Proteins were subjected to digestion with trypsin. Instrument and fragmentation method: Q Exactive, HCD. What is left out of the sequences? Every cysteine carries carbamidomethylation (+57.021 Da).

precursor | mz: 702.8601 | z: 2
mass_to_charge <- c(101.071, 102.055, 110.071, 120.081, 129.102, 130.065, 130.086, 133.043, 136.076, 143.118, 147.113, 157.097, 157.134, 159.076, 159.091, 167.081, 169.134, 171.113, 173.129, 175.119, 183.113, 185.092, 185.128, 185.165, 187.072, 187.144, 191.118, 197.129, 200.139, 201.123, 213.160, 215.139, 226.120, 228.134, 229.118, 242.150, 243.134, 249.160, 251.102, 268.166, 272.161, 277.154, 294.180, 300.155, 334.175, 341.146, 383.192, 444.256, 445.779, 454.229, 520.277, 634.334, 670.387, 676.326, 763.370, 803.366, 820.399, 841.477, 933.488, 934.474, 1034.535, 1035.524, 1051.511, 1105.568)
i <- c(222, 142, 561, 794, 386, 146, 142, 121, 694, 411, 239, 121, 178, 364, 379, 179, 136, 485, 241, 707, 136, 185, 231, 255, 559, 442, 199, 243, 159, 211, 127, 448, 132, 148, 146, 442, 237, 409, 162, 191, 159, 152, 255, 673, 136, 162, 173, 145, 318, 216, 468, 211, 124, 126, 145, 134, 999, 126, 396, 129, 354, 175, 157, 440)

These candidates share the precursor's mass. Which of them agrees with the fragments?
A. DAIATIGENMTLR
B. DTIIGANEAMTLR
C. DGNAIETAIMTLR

A fits best. How many b and y ions does each candidate match? 8 for A, 1 for B and 1 for C.

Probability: 99%
Annotated peaks: 175.119 [y1+] | 634.334 [y5+] | 820.399 [y7+] | 933.488 [y8+] | 1034.535 [y9+] | 1105.568 [y10+] | 187.072 [b2+] | 300.155 [b3+] | 803.366 [y7-NH3+] | 454.229 [b5-H2O+] | 159.076 [a2+] | 272.161 [a3+] | 102.055 [Imm-E]